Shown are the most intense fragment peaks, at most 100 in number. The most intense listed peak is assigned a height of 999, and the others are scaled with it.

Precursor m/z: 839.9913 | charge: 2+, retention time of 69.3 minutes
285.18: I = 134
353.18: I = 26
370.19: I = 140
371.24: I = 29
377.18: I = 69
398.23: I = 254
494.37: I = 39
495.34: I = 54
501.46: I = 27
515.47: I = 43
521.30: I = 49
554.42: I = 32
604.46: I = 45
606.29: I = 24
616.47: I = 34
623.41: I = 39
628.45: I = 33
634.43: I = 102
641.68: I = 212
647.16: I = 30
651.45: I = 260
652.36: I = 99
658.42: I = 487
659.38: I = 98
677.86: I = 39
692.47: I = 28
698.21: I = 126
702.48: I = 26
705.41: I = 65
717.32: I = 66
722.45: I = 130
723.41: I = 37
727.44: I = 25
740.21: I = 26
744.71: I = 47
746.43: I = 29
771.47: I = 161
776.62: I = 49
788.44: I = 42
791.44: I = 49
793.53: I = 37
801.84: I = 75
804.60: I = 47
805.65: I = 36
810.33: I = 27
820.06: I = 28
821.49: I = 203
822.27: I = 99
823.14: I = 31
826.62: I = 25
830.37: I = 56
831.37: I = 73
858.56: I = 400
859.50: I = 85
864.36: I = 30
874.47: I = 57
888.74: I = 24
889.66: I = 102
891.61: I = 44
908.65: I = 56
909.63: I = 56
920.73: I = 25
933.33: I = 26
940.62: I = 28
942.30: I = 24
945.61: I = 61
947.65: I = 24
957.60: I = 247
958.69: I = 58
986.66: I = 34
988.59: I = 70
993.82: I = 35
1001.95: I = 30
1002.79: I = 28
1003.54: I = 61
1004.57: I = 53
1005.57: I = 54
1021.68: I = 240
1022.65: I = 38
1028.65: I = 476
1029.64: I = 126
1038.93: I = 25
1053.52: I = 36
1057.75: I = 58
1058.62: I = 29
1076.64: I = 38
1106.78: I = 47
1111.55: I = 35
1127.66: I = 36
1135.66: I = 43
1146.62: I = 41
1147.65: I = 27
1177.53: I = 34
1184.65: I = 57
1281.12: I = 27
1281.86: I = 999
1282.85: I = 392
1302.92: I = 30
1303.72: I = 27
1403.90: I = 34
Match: GINLPGVAVSIPALTEK 99%
PTMs: none
Elemental formula: C76H131N19O23
Calculated monoisotopic mass: 1677.9665 Da
Precursor error: +0.9 ppm
Matched intensity: 71%
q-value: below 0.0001
Measured neutral mass: 1677.968 Da
Peaks accounted for: b3 = 285.18, a4 = 370.19, y3 = 377.18, b4 = 398.23, b5 = 495.34, a7 = 623.41, b7-17 = 634.43, y13^2 = 641.68, b7 = 651.45, b7 M+1 = 652.36, y6 = 658.42, y6 M+1 = 659.38, y14^2 = 698.21, b8-17 = 705.41, b8 = 722.45, b8 M+1 = 723.41, y7 = 771.47, a9 = 793.53, b9-17 = 804.60, b9 = 821.49, y8 = 858.56, y8 M+1 = 859.50, b10-17 = 891.61, b10 = 908.65, y9-17 = 940.62, y9 = 957.60, y9 M+1 = 958.69, b11-18 = 1003.54, b11 = 1021.68, b11 M+1 = 1022.65, y10 = 1028.65, y10 M+1 = 1029.64, y11 = 1127.66, y12 = 1184.65, y13 = 1281.86, y13 M+1 = 1282.85, b14 = 1302.92, b15 = 1403.90

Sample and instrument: Origin (species): Cutibacterium granulosum DSM 20700. Protein cleavage by trypsin. Mass spectrometer: Orbitrap Fusion Lumos. Fragmentation method: CID. Expect fragment mass errors of up to 0.5 m/z.